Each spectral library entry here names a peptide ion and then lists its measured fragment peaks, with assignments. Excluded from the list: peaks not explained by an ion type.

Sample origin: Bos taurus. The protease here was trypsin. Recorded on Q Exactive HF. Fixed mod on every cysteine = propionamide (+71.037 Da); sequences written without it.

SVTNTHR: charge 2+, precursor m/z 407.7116
60.04	3 a1
72.08	9 immonium V
74.06	6 immonium T
87.06	4 immonium N
110.07	1 immonium H
112.09	1 immonium R-NH3
159.11	100 a2
173.13	1 internal VT-CO
175.12	11 y1
187.11	26 b2
201.12	1 internal VT
216.10	3 internal TN
264.14	2 y4²⁺
288.16	2 b3
305.66	6 y5-H2O²⁺
306.15	5 y5-NH3²⁺
312.18	4 y2
314.66	17 y5²⁺
355.19	1 y6-H2O²⁺
364.19	3 y6²⁺
398.71	5 precursor-H2O²⁺
399.20	2 precursor-NH3²⁺
413.22	8 y3
510.24	2 y4-NH3
527.27	10 y4
610.30	2 y5-H2O
611.29	4 y5-NH3
628.32	39 y5
Assignment confidence: 99%

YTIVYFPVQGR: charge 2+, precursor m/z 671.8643
120.08	34 immonium F
136.08	35 immonium Y
175.12	16 y1
185.16	17 internal IV-CO
187.14	13 internal TI-CO
213.16	20 internal IV
215.14	11 internal TI
232.14	52 y2
237.12	22 a2
247.11	39 b2-H2O
265.12	35 b2
360.19	65 b3-H2O
378.20	18 b3
459.26	13 y4
556.32	70 y5
622.32	13 b5-H2O
703.39	60 y6
866.45	100 y7
965.50	49 y8
1078.61	17 y9
Assignment confidence: 98%

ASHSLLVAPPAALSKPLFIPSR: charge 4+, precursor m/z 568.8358
175.12	21 y1
240.13	30 internal PAA
353.22	16 internal PAAL
359.20	39 y3
383.17	14 b4
415.25	19 y7²⁺
440.25	13 internal PAALS
466.28	20 y13³⁺
472.29	12 y4
478.24	20 b5-H2O
496.25	20 b5
498.63	100 y14³⁺
609.34	49 b6
614.87	14 y11²⁺
619.36	30 y5
650.39	16 y12²⁺
698.92	78 y13²⁺
708.40	37 b7
732.44	17 y6
747.44	45 y14²⁺
779.44	47 b8
829.49	83 y7
1044.61	19 y9
Assignment confidence: 95%